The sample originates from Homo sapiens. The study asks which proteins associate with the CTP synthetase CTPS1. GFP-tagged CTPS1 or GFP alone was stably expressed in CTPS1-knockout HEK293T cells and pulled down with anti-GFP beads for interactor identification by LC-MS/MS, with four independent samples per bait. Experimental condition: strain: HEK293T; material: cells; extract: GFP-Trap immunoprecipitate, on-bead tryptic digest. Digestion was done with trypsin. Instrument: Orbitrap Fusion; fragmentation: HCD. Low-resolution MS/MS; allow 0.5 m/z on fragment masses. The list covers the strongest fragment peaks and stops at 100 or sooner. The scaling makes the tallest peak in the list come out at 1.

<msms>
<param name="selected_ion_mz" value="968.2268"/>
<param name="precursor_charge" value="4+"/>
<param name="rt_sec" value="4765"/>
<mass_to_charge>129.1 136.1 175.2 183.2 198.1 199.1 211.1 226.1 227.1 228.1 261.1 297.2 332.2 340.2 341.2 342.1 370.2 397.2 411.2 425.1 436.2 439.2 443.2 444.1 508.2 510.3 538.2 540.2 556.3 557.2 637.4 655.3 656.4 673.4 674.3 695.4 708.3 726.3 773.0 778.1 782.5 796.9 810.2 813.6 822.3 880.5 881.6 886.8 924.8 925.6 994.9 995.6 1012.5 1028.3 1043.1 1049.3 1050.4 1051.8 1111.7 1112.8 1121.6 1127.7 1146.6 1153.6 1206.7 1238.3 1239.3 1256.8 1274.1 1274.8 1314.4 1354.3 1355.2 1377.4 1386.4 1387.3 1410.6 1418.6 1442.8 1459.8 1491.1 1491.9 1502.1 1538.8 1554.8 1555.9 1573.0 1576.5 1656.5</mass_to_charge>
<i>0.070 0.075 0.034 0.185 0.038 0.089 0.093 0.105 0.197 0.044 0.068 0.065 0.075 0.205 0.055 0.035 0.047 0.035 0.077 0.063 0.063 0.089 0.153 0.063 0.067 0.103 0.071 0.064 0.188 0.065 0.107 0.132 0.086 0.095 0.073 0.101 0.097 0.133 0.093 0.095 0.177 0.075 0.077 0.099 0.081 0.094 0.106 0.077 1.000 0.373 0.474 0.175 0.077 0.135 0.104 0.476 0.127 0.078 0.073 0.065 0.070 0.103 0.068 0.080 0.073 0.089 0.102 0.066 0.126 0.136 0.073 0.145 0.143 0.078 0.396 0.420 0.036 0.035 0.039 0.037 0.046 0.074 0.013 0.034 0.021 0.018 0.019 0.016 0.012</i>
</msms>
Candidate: DTPELVAYPLPQASSSYMHGGNPSGSVVM(ox)VSGLHQLK (prob. 0.60); or DTPELVAYPLPQASSSYM(ox)HGGNPSGSVVMVSGLHQLK (prob. 0.40)
Too few site-determining ions to place the modification firmly.
Annotation (top candidate):
ion	m/z
y1-H2O	129.1
imm Y	136.1
b2-H2O	199.1
y3-H2O	370.2
b4-H2O	425.1
b4	443.2
b4 13C	444.1
y4-NH3	508.2
b5-H2O	538.2
b5	556.3
b5 13C	557.2
b6-H2O	637.4
b6	655.3
y6	695.4
b7-H2O	708.3
b7	726.3
y15^2	778.1
y7	782.5
y8	881.6
y27^3	924.8
y29^3	994.9
y30^3	1049.3
y10	1127.7
y24^2	1238.3
y25^2	1274.1
y27^2	1386.4
y28^2	1442.8
y29^2	1491.1
y15	1554.8
y15 13C	1555.9